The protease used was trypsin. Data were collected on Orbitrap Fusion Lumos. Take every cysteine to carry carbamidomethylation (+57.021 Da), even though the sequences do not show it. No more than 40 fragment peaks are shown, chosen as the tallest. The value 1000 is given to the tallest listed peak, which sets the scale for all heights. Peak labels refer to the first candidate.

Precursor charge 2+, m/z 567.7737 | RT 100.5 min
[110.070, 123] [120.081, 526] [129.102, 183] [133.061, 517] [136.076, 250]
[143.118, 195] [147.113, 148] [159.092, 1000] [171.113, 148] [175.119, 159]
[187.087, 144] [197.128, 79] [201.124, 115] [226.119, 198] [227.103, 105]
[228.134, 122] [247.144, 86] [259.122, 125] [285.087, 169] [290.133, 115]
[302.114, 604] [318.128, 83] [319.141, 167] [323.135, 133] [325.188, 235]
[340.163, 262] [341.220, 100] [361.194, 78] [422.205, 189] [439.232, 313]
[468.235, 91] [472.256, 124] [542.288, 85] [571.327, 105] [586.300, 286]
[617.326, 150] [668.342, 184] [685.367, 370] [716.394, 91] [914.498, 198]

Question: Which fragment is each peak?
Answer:
| m/z | ion |
|---|---|
| 133.061 | y1 +N |
| 319.141 | y2 +W |
| 340.163 | b3 +NPQ |
| 439.232 | b4 +V |
| 586.300 | b5 +F |
| 685.367 | b6 +V |
| 302.114 | y2-NH3 |
| 323.135 | b3-NH3 |
| 422.205 | b4-NH3 |
| 668.342 | b6-NH3 |
| 226.119 | int. PQ |
| 228.134 | int. QV |
| 247.144 | int. VF |
| 290.133 | int. MW-CO |
| 318.128 | int. MW |
| 325.188 | int. PQV |
| 472.256 | int. PQVF |
| 571.327 | int. PQVFV |
| 120.081 | F immonium |
| 159.092 | W immonium |

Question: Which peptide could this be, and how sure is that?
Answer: NPQVFVMWN [99%]

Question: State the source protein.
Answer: Uncharacterized protein (g.37655, A0A1B6G1E9, Cuerna arida), residues 235 to 243 (other genes whose proteins hold it: 4).